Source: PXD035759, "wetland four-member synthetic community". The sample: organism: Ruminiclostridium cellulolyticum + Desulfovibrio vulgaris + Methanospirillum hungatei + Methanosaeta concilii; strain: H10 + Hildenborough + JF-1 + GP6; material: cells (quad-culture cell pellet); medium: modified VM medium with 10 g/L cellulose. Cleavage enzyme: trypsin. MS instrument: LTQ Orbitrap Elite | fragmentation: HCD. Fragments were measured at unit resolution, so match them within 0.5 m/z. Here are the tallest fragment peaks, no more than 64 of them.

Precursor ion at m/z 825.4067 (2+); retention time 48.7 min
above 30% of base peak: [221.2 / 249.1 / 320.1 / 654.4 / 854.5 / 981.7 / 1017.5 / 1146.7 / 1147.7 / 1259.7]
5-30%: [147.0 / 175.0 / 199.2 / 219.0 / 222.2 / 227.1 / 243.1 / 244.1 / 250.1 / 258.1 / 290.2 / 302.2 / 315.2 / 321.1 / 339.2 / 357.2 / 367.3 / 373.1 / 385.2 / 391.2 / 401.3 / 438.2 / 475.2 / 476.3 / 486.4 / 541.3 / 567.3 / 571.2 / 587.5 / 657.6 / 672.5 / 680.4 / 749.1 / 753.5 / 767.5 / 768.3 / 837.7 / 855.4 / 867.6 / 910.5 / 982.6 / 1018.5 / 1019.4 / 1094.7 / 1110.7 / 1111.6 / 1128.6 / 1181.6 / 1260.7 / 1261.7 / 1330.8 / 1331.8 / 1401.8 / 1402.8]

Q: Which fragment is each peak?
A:
147.0 → y1
221.2 → a2
249.1 → b2
302.2 → b3-H2O
320.1 → b3
367.3 → y3
391.2 → b4
438.2 → y4
486.4 → b5-H2O
567.3 → y5
654.4 → y6
767.5 → y7
768.3 → y7+i
854.5 → y8
855.4 → y8+i
1017.5 → y9
1018.5 → y9+i
1128.6 → y10-H2O
1146.7 → y10
1147.7 → y10+i
1259.7 → y11
1260.7 → y11+i
1330.8 → y12
1331.8 → y12+i
1401.8 → y13
1402.8 → y13+i

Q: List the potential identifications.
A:
- TFAALEYSLSEAGYK, 99%

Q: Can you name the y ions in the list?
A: y1, y3, y4, y5, y6, y7, y8, y9, y10, y11, y12 and y13.

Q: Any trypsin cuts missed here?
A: Missed cleavages: none.

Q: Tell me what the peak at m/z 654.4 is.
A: For m/z 654.4, the assignment is y6: the last 6 residues (SEAGYK), charge 1+.

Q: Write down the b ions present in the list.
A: b2, b3 and b4.